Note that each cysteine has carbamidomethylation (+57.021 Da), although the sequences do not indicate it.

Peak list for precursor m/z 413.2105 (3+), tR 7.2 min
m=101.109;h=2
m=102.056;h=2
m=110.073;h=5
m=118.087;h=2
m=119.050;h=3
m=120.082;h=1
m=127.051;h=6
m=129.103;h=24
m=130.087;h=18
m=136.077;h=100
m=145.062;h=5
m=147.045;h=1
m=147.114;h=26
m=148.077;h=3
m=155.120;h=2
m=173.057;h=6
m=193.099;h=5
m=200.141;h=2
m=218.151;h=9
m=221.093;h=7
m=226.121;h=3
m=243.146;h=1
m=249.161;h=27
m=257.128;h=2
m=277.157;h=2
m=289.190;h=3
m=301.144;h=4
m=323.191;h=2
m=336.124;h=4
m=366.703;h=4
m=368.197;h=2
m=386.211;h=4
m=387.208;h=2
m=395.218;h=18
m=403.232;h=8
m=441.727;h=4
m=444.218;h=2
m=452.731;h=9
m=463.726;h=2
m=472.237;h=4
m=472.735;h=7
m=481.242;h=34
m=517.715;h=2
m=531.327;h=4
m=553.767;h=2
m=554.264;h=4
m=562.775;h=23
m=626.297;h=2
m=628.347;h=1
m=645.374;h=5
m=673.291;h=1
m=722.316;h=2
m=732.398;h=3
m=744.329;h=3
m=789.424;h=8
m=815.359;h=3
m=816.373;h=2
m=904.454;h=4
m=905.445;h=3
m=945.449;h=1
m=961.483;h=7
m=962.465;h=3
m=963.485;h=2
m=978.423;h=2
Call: IYGDGSNKNAAK, probability 0.99
Modifications: none | Chemical formula: C52H84N16O19 | Theoretical neutral mass: 1236.6099 Da | Precursor error: -0.2 ppm | Bond coverage: 11 of 11 | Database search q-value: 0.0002 | Protein: Uncharacterized protein (Mp_7g04100, A0AAF6BVZ3) | Position in protein: 5-16 | Organism: Marchantia polymorpha | Neutral mass: 1236.610 Da | Stretches of unproven order: none
Peaks accounted for: 136.08 imm(Y) | 481.24 y10++ | 249.16 a2 | 147.11 y1 | 129.10 y1-H2O | 562.78 y11++ | 130.09 y1-NH3 | 395.22 y8++ | 218.15 y2 | 452.73 y9++ | 789.42 y8 | 403.23 y4 | 472.74 y10-NH3++ | 221.09 internal YG | 961.48 y10 | 173.06 internal GD | 127.05 internal GS-H2O | 645.37 y6 | 193.10 internal YG-CO | 145.06 internal GS | 366.70 y7++ | 386.21 y8-H2O++ | 554.26 y11-NH3++ | 904.45 y9 | 472.24 y10-H2O++ | 336.12 internal YGD | 531.33 y5 | 289.19 y3 | 732.40 y7 | 277.16 b2 | 444.22 y9-NH3++ | 200.14 y2-H2O | 257.13 internal NAA | 553.77 y11-H2O++ | 101.11 imm(K) | 323.19 y6++ | 243.15 internal NK | 628.35 y6-NH3

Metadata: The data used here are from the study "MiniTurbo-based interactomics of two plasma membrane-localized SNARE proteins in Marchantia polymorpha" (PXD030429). Sample: Marchantia polymorpha. The digesting enzyme was trypsin. Tandem mass spectra were obtained on Q Exactive by means of HCD fragmentation.